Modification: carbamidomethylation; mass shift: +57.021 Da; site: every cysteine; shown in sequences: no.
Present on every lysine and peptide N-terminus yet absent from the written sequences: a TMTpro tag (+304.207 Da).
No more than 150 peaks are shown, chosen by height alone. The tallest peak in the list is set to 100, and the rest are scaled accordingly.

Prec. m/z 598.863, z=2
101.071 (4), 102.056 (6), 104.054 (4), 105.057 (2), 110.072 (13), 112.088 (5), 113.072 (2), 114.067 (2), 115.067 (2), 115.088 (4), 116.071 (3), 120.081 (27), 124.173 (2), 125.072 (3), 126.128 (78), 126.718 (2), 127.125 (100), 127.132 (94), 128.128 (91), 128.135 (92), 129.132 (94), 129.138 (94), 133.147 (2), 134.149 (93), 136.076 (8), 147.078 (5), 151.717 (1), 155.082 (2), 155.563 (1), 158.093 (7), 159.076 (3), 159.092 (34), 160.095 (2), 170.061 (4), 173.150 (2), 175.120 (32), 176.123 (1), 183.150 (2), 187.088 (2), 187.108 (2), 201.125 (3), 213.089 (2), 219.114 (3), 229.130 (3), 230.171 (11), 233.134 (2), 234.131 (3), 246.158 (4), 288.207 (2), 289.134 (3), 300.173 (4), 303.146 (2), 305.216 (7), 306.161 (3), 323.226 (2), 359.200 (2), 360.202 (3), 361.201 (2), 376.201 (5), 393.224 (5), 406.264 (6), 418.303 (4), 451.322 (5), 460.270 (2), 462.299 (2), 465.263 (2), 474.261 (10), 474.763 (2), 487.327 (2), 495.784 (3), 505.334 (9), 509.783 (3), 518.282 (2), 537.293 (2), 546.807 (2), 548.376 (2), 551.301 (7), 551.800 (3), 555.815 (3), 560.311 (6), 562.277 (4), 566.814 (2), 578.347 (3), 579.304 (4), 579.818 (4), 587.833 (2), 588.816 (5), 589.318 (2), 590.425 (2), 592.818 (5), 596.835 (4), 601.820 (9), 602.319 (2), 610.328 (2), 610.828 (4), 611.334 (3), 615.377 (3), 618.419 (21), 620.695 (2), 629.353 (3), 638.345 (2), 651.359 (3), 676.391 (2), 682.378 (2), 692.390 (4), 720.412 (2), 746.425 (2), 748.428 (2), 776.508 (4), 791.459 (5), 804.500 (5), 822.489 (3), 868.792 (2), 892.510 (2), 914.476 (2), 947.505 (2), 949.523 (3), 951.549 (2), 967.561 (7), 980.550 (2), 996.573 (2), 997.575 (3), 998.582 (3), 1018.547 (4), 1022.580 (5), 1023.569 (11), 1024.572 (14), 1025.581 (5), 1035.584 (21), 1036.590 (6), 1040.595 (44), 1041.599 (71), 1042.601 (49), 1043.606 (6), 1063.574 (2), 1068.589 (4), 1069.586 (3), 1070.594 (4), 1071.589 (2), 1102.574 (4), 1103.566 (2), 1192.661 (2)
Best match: TVLWFAR
Match probability: 0.99
Monoisotopic mass: 1195.7038 Da | Intensity explained: 63% | Taxon: Mus musculus | Residues whose order the peaks leave open: none
Ions assigned:
mz,ion
112.088,immonium R-NH3
120.081,immonium F
126.128,reporter ion
127.125,reporter ion
127.132,reporter ion
128.128,reporter ion
128.135,reporter ion
129.132,reporter ion
129.138,reporter ion
133.147,reporter ion
134.149,reporter ion
158.093,y1-NH3
159.092,immonium W
160.095,immonium W 13C
175.120,y1
176.123,y1 13C
229.130,y2-NH3
246.158,y2
305.216,tag ion
376.201,y3-NH3
393.224,y3
406.264,b1
487.327,b2-H2O
505.334,b2
518.282,internal LWFA
562.277,y4-NH3
579.304,y4
590.425,a3
618.419,b3
692.390,y5
791.459,y6
804.500,b4
951.549,b5

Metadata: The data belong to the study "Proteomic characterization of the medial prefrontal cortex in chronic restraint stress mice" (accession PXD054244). This sample is of Mus musculus origin. Sample conditions: material: medial prefrontal cortex. Proteins were subjected to digestion with trypsin. The instrument used was Orbitrap Fusion Lumos.